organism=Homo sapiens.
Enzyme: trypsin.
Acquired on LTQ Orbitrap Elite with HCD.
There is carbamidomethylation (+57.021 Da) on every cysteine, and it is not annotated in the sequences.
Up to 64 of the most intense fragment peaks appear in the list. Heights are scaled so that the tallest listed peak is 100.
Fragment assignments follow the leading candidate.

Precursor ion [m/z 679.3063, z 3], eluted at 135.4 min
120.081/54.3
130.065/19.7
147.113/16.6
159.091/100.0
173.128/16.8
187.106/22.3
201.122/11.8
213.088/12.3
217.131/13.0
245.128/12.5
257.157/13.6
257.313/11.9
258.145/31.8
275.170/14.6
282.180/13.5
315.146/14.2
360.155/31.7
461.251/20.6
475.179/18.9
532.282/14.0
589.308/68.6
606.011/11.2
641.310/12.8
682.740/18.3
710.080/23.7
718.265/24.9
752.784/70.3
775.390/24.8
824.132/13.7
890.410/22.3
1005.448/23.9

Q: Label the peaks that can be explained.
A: 159.091 [immonium W], 589.308 [y5], 120.081 [immonium F], 258.145 [y2-17], 360.155 [int. DPF], 718.265 [int. PFDQDD], 775.390 [y6], 1005.448 [y8], 890.410 [y7], 187.106 [b2], 461.251 [y3], 475.179 [int. DPFD], 173.128 [int. SI-28], 147.113 [y1], 275.170 [y2], 315.146 [int. WQ], 532.282 [y4], 282.180 [b3-18], 217.131 [int. PF-28], 641.310 [b6], 245.128 [int. PF], 213.088 [int. DP], 201.122 [int. SI]

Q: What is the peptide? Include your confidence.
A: VSIEDPFDQDDWGAWQK, probability 0.99

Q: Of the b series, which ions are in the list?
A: b2 and b6.

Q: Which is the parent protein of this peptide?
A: Alpha-enolase (ENO1, P06733), residues 290 to 306.

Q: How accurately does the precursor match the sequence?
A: A theoretical m/z of 679.3059 puts the error at +0.6 ppm.